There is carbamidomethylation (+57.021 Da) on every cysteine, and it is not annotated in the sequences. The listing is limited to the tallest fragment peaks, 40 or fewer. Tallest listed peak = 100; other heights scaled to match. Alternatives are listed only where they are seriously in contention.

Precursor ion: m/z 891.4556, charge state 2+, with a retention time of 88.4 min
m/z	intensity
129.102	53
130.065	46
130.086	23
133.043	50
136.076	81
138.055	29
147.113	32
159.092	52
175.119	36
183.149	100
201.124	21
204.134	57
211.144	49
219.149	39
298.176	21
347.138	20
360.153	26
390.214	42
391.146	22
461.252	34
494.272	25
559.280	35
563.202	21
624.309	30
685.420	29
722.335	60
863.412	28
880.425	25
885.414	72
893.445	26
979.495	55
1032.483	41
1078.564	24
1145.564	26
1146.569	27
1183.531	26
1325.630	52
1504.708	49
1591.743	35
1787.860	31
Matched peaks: y1 +K (147.11) | y2 +G (204.13) | y3 +W (390.21) | y4 +A (461.25) | y5 +Y (624.31) | y7 +QQ (880.43) | y8 +V (979.50) | y9 +V (1078.56) | y11 +SC (1325.63) | y1-H2O (129.10) | y1-NH3 (130.09) | y7-NH3 (863.41) | a2 (219.15) | internal PLS (298.18) | internal SCV (347.14) | imm. C(cam) (133.04) | imm. Y (136.08) | imm. W (159.09)
Possible peptides:
1. VFPLSCVVQQYAWGK - 99%
Modifications: only the fixed ones
Calculated monoisotopic mass: 1780.8971 Da
Error: -0.2 ppm
Matched intensity: 46%
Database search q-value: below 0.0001
Source protein: Mannose phosphate isomerase (MPI, A0AC11CGR7)
Residues whose order the peaks leave open: V1-L4, S5-C6

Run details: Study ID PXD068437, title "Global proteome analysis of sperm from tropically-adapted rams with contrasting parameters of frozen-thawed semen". Organism of origin: Ovis aries. The sample: strain: hair sheep. Digestion was done with trypsin. The mass spectrometer used for acquisition was Q Exactive Plus.